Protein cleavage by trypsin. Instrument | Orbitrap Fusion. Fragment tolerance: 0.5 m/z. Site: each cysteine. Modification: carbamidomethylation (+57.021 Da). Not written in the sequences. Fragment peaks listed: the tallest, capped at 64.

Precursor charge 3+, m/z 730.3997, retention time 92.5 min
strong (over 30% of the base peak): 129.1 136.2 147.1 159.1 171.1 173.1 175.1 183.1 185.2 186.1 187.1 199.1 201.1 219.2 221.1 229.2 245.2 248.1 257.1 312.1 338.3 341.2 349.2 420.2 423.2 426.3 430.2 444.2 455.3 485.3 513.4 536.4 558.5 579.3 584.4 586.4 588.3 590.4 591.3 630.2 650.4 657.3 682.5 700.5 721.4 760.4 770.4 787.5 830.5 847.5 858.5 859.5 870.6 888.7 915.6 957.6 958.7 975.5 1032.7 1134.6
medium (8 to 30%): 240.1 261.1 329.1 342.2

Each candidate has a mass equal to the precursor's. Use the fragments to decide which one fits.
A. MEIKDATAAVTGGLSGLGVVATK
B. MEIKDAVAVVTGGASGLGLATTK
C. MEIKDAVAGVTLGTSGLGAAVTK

B fits best. Totals of matched b and y ions: 5 for A, 16 for B and 10 for C.

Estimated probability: 0.99
Peak identities: 129.1 [y1-H2O] | 147.1 [y1] | 248.1 [y2] | 261.1 [b2] | 349.2 [y3] | 420.2 [y4] | 579.3 [b11++] | 590.4 [y6] | 760.4 [y8] | 787.5 [b7] | 847.5 [y9] | 858.5 [b8] | 859.5 [b8 13C] | 957.6 [b9] | 958.7 [b9 13C] | 975.5 [y11] | 1032.7 [y12]